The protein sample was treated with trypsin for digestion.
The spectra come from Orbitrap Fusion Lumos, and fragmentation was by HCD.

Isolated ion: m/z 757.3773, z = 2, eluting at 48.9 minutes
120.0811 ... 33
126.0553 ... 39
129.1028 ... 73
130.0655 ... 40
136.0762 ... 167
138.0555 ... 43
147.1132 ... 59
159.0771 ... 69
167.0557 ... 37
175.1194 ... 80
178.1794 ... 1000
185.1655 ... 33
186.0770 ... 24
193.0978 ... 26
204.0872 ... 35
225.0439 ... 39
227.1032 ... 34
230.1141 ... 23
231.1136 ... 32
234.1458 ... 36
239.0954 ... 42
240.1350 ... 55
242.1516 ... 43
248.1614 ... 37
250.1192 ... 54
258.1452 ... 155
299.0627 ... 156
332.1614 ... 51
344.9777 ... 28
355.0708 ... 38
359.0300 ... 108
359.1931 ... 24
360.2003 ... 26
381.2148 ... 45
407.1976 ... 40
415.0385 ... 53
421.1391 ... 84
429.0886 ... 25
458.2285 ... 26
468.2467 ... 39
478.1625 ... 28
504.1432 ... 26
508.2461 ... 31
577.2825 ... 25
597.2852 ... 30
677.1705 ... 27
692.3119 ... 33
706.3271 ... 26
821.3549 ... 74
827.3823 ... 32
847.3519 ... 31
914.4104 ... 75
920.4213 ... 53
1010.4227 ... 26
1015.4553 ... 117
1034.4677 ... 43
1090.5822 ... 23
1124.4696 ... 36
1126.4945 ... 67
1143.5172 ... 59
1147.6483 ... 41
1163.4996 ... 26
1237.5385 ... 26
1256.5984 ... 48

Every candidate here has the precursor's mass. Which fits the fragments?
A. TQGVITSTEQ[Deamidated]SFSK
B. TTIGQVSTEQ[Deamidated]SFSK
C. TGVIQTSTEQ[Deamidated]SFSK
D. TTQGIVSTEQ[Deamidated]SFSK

Best fit: C

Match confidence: 0.99
Annotated peaks:
* 120.0811 = imm F
* 129.1028 = y1-H2O+
* 147.1132 = y1+
* 159.0771 = b2+
* 234.1458 = y2+
* 240.1350 = b3-H2O+
* 258.1452 = b3+
* 381.2148 = y3+
* 468.2467 = y4+
* 597.2852 = y5+
* 827.3823 = y7+
* 914.4104 = y8+
* 1015.4553 = y9+
* 1126.4945 = y10-NH3+
* 1143.5172 = y10+
* 1256.5984 = y11+